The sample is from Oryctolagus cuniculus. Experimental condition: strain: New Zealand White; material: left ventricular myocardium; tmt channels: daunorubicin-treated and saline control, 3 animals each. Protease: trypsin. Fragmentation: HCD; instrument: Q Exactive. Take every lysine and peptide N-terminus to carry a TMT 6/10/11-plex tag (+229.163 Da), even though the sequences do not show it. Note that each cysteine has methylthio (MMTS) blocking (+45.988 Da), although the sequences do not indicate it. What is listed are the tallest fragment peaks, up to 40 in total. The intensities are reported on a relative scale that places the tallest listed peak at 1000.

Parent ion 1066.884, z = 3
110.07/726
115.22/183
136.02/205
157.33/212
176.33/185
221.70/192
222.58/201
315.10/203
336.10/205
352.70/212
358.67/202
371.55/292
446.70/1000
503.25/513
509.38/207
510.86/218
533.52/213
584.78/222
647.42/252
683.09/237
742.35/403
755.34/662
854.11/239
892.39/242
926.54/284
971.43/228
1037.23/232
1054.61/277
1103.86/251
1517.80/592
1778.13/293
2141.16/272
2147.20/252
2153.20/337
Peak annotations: 926.54 is y9 | 1054.61 is y11 +GA | 1517.80 is y16 | 755.34 is b5 | 892.39 is b6 +H | 446.70 is b6++ | 503.25 is b7++ +L | 584.78 is b8++ +Y | 742.35 is b11++ +VTD | 110.07 is immonium H
Assignment: AACYAHLYVTDVVPGPPDGAPQVVAVTGR
Estimated confidence: very likely
Mods: only the fixed ones | Backbone bonds with an ion: 8 of 28 | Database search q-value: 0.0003 | Protein: Striated muscle-specific serine/threonine-protein kinase (SPEG, B7NZH2) | Protein positions: 1268-1296 | Stretches of unproven order: A1-A5, V9-D11, P14-D18, G19-A20, P21-R29